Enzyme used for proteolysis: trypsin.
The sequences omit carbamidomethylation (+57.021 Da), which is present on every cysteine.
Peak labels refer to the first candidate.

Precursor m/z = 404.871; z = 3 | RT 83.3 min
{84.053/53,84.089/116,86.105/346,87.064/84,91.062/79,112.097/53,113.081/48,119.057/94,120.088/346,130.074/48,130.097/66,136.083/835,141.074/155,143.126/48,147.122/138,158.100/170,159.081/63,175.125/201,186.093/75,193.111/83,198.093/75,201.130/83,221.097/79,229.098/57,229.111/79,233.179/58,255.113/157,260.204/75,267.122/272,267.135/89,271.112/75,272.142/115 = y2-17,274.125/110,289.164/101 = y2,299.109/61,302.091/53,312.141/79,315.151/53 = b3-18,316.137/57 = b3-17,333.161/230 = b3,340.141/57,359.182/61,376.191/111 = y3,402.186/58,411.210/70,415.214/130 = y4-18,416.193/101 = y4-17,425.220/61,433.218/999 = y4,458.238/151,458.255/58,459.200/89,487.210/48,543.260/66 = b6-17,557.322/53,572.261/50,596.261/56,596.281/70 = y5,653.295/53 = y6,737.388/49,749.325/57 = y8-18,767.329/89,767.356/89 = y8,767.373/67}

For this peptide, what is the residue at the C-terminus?
R, that is, arginine.

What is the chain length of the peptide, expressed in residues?
Peptide length = 12 residues.

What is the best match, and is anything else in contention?
NAFLGGGYGSNR - 0.99